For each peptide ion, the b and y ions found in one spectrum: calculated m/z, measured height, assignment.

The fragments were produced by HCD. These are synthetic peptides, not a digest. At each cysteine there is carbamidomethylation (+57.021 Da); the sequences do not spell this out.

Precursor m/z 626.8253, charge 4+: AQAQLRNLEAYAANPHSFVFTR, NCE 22
136.074	7	Imm-Y
200.103	136	b2
271.140	32	b3
448.259	59	b8^2+
470.570	9	y12^3+
494.249	8	y13^3+
495.761	33	y8^2+
512.780	118	b9^2+
548.299	62	b10^2+
552.783	25	y9^2+
588.301	56	y10^2+
623.820	125	y11^2+
629.831	37	b11^2+
665.006	35	y17^3+
665.349	46	b12^2+
702.701	92	y18^3+
705.352	177	y12^2+
740.870	271	y13^2+
745.387	157	y19^3+
756.404	10	y6
769.066	999	y20^3+
782.427	12	b7
805.392	142	y14^2+
806.416	21	b15^2+
861.934	10	y15^2+
895.511	11	b8
918.955	10	y16^2+
990.516	15	y8
1024.553	9	b9
1095.591	26	b10

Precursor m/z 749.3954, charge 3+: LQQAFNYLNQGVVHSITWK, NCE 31
147.113	172	y1
242.150	999	b2
333.192	198	y2
370.208	284	b3
386.211	61	y6^2+
434.240	259	y3
435.745	59	y7^2+
441.246	141	b4
513.790	42	y9^2+
547.324	66	y4
577.819	39	y10^2+
588.314	55	b5
634.356	237	y5
634.841	215	y11^2+
691.383	193	y12^2+
702.357	53	b6
771.415	291	y6
772.915	186	y13^2+
829.936	251	y14^2+
865.420	47	b7
870.483	307	y7
903.470	299	y15^2+
938.989	272	y16^2+
969.552	58	y8
1003.018	271	y17^2+
1026.573	312	y9
1050.537	40	b18^2+
1154.632	116	y10
1268.675	227	y11
1381.759	107	y12
1544.822	39	y13
1658.865	28	y14

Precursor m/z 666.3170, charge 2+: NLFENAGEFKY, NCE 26
182.081	131	y1
228.134	992	b2
310.176	252	y2
375.203	467	b3
414.698	3	y7^2+
457.245	181	y3
479.219	5	y8^2+
504.245	75	b4
552.753	164	y9^2+
575.780	20	b10^2+
586.287	33	y4
609.295	77	y10^2+
618.288	23	b5
643.309	171	y5
689.325	53	b6
714.346	94	y6
746.347	10	b7
828.389	211	y7
875.389	31	b8
957.431	392	y8
1022.458	38	b9
1104.500	999	y9
1150.553	9	b10
1217.584	14	y10

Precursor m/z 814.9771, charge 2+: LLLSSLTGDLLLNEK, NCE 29
147.113	122	y1
227.175	999	b2
276.155	66	y2
340.259	182	b3
390.198	275	y3
427.292	103	b4
503.282	242	y4
514.324	101	b5
616.366	154	y5
627.408	40	b6
701.893	31	y13^2+
844.477	93	y7
900.504	72	b9
901.499	470	y8
1002.547	636	y9
1115.631	227	y10
1202.663	304	y11
1289.695	449	y12
1402.779	214	y13

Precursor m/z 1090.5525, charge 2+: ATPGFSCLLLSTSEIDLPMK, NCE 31
147.113	200	y1
173.092	81	b2
375.206	725	y3
488.290	301	y4
603.317	143	y5
834.381	107	b8
845.444	94	y7
932.476	126	y8
947.466	68	b9
1004.510	999	y18^2+
1033.523	215	y9
1060.550	92	b10
1120.555	618	y10
1233.640	460	y11
1346.724	302	y12
1459.808	161	y13
1619.838	98	y14
1706.870	125	y15

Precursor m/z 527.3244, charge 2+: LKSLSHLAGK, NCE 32
147.113	108	y1
204.134	97	y2
242.186	216	b2
275.171	92	y3
329.218	40	b3
333.700	5	b6^2+
388.255	68	y4
406.735	28	y8^2+
442.302	7	b4
454.272	7	b9^2+
470.782	315	y9^2+
525.314	68	y5
612.346	149	y6
725.430	118	y7
779.477	32	b7
812.462	999	y8
850.515	41	b8
907.536	17	b9

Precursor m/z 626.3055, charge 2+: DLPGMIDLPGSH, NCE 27
156.077	252	y1
229.118	52	b2
383.193	20	b4
397.183	126	y4
510.267	65	y5
512.250	999	y10^2+
514.233	45	b5
625.294	90	y6
627.317	33	b6
738.378	89	y7
869.419	37	y8
926.440	69	y9
1009.502	23	b10
1023.493	95	y10

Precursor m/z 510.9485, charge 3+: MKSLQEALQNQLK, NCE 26
147.113	249	y1
260.143	98	b2
260.197	113	y2
315.682	108	y5^2+
359.184	110	b6^2+
372.224	155	y6^2+
394.702	238	b7^2+
502.298	384	y4
588.317	104	b5
630.357	999	y5
636.324	52	b11^2+
700.399	281	y12^2+
717.360	191	b6
743.441	775	y6
788.397	470	b7
814.478	241	y7
901.481	148	b8
943.521	175	y8
1184.663	56	y10

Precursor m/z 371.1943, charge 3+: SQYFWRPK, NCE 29
147.113	58	y1
216.098	168	b2
244.166	139	y2
293.677	56	y4^2+
367.211	214	y5^2+
379.161	7	b3
400.267	305	y3
448.742	57	y6^2+
586.346	999	y4
733.414	493	y5
896.478	21	y6

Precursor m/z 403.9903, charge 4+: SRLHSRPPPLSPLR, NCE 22
175.119	55	y1
193.132	207	y3^2+
236.648	93	y4^2+
244.140	6	b2
247.645	21	b4^2+
278.828	19	b7^3+
288.203	47	y2
311.179	999	b8^3+
343.530	253	b9^3+
369.212	26	b6^2+
381.224	154	b10^3+
385.256	678	y3
410.235	190	b11^3+
417.738	35	b7^2+
419.579	13	y11^3+
438.769	6	y8^2+
466.265	71	b8^2+
472.288	565	y4
514.791	16	b9^2+
560.335	25	y10^2+
571.333	698	b10^2+
585.372	101	y5
614.849	154	b11^2+
628.865	8	y11^2+
682.425	13	y6

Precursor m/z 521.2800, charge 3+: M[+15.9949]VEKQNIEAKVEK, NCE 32
147.113	285	y1
247.111	224	b2
252.163	8	y4^2+
276.155	175	y2
287.682	130	y5^2+
316.657	12	b5^2+
352.203	47	y6^2+
373.679	183	b6^2+
375.224	227	y3
376.154	121	b3
408.745	66	y7^2+
430.221	40	b7^2+
465.766	27	y8^2+
494.742	26	b8^2+
503.319	150	y4
504.249	62	b4
529.796	70	y9^2+
574.356	553	y5
593.843	171	y10^2+
632.307	114	b5
643.842	31	b11^2+
658.364	520	y11^2+
703.398	999	y6
707.899	192	y12^2+
746.350	498	b6
816.483	131	y7
859.434	51	b7
930.525	110	y8
988.477	24	b8
1058.584	52	y9
1187.609	14	b10

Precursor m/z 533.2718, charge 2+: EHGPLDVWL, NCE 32
132.102	288	y1
267.109	125	b2
318.181	228	y2
324.130	58	b3
534.267	36	b5
649.294	301	b6
748.362	999	b7
934.442	157	b8

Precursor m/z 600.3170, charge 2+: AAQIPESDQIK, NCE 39
143.081	557	b2
147.113	62	y1
260.197	56	y2
271.140	881	b3
384.224	24	b4
388.255	113	y3
408.709	72	y7^2+
503.282	87	y4
590.314	290	y5
719.357	132	y6
816.410	999	y7
929.494	84	y8